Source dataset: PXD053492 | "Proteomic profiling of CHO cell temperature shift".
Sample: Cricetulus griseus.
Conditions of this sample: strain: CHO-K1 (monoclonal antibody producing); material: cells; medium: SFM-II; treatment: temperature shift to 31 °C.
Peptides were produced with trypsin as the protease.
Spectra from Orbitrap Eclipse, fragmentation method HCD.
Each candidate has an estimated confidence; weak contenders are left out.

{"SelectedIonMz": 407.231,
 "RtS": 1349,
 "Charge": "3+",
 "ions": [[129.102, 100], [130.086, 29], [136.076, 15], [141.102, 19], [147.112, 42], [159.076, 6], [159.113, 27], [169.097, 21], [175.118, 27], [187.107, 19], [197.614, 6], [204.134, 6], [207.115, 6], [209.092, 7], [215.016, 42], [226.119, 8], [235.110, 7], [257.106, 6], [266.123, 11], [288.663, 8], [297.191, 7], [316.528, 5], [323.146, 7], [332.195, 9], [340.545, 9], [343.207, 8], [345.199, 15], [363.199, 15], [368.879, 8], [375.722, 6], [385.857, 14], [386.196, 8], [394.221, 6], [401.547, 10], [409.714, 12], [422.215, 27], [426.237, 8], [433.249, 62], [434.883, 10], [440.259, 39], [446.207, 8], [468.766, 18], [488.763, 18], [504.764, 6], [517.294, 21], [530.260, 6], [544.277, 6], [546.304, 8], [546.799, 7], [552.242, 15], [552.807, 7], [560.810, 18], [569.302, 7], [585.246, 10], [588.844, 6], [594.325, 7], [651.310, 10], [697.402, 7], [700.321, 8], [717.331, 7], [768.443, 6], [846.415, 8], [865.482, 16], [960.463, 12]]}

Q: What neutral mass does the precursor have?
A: Neutral mass: 1218.671 Da; formula: (m/z − 1.00728) × 3.

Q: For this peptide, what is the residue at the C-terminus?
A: R, that is, arginine.

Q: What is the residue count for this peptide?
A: Its length is 12 residues.

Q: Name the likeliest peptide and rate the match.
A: VSPAPAKEPPAR - 99%

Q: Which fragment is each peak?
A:
159.113	a2
169.097	b2-H2O
175.118	y1
187.107	b2
297.191	int PAK
343.207	y3
345.199	y10^3
375.722	y7-H2O^2
426.237	int PAKE
433.249	y8^2
440.259	y4
468.766	y9^2
517.294	y10^2
560.810	y11^2
569.302	y5
594.325	int PAPAKE
697.402	y6
768.443	y7
865.482	y8